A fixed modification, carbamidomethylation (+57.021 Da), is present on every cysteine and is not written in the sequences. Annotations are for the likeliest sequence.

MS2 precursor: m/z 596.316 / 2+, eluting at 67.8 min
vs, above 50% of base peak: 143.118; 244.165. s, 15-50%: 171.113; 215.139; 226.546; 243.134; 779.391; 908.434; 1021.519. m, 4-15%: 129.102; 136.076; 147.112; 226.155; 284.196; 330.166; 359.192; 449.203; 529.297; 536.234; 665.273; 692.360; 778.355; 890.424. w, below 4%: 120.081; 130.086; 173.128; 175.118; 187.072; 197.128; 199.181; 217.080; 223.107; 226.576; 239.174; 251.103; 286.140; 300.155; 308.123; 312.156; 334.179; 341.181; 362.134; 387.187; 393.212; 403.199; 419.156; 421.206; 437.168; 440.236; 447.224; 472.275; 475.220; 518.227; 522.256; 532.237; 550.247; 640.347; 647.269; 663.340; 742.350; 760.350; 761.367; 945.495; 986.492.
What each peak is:
y1+ 147.112
y2+ 244.165
y3+ 359.192
y4+ 472.275
y5+ 529.297
y6+ 692.360
y7+ 779.391
y8+ 908.434
y9+ 1021.519
b2+ 171.113
b3+ 284.196
b6+ 663.340
y1-H2O+ 129.102
y1-NH3+ 130.086
y2-H2O+ 226.155
y3-H2O+ 341.181
y8-H2O+ 890.424
a2+ 143.118
internal LE-CO 215.139
internal ES 217.080
internal SY-CO 223.107
internal LE 243.134
internal SY 251.103
internal GLD 286.140
internal SYG 308.123
internal LES-H2O 312.156
internal LES 330.166
internal SYGL 421.206
internal ESYG 437.168
internal YGLD 449.203
imm. Y 136.076
Ranking: {"GILESYGLDPK": 0.50, "GLLESYGLDPK": 0.50}
I/L variants: identical fragment masses.

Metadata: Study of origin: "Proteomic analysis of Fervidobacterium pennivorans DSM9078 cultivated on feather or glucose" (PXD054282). Source organism: Fervidobacterium pennivorans DSM 9078. Recorded for this sample: strain: DSM 9078; genome: CP003260. Peptides were produced with trypsin as the protease. The spectra were recorded on Orbitrap Exploris 480.